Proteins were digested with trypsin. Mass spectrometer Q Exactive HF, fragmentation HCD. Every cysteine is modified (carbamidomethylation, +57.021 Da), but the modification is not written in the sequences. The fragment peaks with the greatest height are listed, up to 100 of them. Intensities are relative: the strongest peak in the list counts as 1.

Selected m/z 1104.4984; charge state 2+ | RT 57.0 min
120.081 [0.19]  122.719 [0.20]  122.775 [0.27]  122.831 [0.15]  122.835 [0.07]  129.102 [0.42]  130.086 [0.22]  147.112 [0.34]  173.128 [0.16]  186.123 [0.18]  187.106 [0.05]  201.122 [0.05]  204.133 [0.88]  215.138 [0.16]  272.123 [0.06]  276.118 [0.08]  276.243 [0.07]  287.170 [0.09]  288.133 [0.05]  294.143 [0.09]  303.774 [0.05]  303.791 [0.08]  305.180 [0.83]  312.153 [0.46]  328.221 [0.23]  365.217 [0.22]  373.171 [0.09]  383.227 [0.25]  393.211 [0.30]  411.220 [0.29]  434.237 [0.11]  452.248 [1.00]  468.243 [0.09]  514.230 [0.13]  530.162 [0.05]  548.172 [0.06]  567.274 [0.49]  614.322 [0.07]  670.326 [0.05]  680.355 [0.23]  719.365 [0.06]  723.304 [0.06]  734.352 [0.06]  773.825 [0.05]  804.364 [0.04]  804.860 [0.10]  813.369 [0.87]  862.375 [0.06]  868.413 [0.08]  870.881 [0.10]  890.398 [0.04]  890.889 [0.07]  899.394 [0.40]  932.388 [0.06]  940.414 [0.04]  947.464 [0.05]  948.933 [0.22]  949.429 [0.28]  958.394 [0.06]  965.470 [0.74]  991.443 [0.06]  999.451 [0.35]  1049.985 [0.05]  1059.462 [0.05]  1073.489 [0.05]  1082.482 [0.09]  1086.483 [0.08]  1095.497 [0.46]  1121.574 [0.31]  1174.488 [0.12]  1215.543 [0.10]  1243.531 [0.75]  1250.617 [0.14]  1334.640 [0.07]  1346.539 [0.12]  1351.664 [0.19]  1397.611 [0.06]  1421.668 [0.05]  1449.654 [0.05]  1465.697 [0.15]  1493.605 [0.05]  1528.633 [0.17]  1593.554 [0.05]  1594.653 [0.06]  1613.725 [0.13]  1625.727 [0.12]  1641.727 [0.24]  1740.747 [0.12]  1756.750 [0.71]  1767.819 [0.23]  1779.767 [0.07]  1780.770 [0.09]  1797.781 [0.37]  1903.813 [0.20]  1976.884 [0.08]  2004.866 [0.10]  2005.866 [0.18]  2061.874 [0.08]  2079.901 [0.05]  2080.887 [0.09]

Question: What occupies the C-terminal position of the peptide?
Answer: K (lysine).

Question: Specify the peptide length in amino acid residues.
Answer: 20 residues.

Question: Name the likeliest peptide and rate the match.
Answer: [-17.0265]-QVTVGDCNTERPGMIDFTGK - 0.99

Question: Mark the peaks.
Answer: 120.081 F immonium; 129.102 y1-H2O; 130.086 y1-NH3; 147.112 y1; 173.128 internal-VT-CO; 186.123 y2-H2O; 187.106 y2-NH3; 201.122 internal-VT; 204.133 y2; 272.123 internal-VGD; 287.170 y3-H2O; 294.143 b3-H2O; 305.180 y3; 312.153 b3; 373.171 internal-TVGD; 383.227 a4; 393.211 b4-H2O; 411.220 b4; 434.237 y4-H2O; 452.248 y4; 468.243 b5; 514.230 internal-PGMID; 567.274 y5; 680.355 y6; 804.364 y14-H2O^2; 804.860 y14-NH3^2; 813.369 y14^2; 862.375 y15-NH3^2; 868.413 y8; 870.881 y15^2; 890.889 y16-NH3^2; 899.394 y16^2; 940.414 y17-NH3^2; 947.464 y9-H2O; 948.933 y17^2; 949.429 y17^2+i; 958.394 b9; 965.470 y9; 999.451 y18^2; 1095.497 p-H2O^2; 1121.574 y10; 1215.543 a11; 1243.531 b11; 1250.617 y11; 1334.640 y12-NH3; 1351.664 y12; 1397.611 b13; 1465.697 y13; 1528.633 b14; 1613.725 a15; 1625.727 y14; 1641.727 b15; 1740.747 y15; 1756.750 b16; 1779.767 y16-H2O; 1780.770 y16-H2O+i; 1797.781 y16; 1903.813 b17; 1976.884 a18; 2004.866 b18; 2005.866 b18+i; 2061.874 b19

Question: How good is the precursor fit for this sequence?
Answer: m/z (calc) = 1104.5066; error = -7.4 ppm.

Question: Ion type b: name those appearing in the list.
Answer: b3, b4, b5, b9, b11, b13, b14, b15, b16, b17, b18 and b19.